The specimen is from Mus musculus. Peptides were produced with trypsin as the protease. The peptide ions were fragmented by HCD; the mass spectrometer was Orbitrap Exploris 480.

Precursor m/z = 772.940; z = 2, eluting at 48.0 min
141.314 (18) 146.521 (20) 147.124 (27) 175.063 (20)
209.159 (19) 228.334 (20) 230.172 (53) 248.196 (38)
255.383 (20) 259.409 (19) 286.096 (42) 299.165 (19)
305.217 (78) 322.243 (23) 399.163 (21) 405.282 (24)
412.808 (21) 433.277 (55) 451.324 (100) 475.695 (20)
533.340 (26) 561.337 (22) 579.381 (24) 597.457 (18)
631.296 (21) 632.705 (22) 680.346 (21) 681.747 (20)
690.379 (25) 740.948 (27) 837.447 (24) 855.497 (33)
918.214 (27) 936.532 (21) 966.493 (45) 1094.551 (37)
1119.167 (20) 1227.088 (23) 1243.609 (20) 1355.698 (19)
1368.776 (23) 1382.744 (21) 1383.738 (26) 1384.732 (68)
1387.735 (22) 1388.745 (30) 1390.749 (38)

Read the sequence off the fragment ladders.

The precursor is at m/z 772.940, its charge is 2+, and its neutral mass is 1543.865 Da.

y series, read from the C-terminus, beginning at water plus a proton (19.018):
y1 451.324: +432.306 = K(+304.21)
y2 579.381: +128.057 = Q
y4 855.497: +276.116 = tentatively E + F, order unknown
From the last y ion up to MH+: 689.38 = a stretch of undetermined residues

In the b series, reading runs from the N-terminus and begins at a proton (1.007):
b1 433.277: +432.270 = Q with the terminal +304.21
b2 561.337: +128.060 = Q
b3 690.379: +129.042 = E
b4 837.447: +147.068 = F
b5 966.493: +129.046 = E
b6 1094.551: +128.058 = Q
From the final b ion to the whole peptide (MH+ minus water): 432.31 = K(+304.21)

Sequence matched: [+304.2071]-QQEFEQK[+304.2071] (theoretical mass 1543.849 Da).

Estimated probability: 99%
Explained peaks:
451.324 y1
305.217 tag ion
433.277 b1
966.493 b5
1094.551 b6
855.497 y4
533.340 a2
690.379 b3
405.282 a1
579.381 y2
837.447 b4
561.337 b2